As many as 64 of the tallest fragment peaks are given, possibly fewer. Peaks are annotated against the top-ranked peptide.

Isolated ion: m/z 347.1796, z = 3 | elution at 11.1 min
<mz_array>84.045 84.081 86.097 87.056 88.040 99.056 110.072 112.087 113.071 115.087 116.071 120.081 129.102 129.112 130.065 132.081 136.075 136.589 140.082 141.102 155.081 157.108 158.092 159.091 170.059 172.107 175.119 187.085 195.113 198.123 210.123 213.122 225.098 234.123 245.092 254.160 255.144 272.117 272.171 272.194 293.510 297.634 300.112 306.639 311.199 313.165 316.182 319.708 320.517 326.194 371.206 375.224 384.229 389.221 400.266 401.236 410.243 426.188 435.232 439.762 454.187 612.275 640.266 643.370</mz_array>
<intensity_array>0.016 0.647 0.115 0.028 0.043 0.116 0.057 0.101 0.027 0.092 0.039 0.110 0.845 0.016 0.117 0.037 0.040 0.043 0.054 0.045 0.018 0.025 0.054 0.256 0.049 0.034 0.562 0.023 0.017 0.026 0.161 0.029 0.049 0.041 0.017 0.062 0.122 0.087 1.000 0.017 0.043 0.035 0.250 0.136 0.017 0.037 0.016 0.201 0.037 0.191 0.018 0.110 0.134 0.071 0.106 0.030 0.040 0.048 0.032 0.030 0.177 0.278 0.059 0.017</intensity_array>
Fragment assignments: y1 (175.119), y2 (272.171), y2(2+) (136.589), y3 (400.266), y5 (643.370), b2 (300.112), b4 (454.187), b5 (640.266), y1-18 (157.108), y1-17 (158.092), y2-18 (254.160), y2-17 (255.144), a2 (272.117), a4 (426.188), a5 (612.275), K-17 immonium (84.081), R-17 immonium (112.087), R immonium (129.112), W immonium (159.091)
Match: C(pyrocam)RPGWKPR
Assignment confidence: likely

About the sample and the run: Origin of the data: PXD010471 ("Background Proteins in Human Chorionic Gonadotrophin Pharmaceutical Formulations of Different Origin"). Sample from Homo sapiens. Cleavage enzyme: trypsin. Setup: Q Exactive, HCD.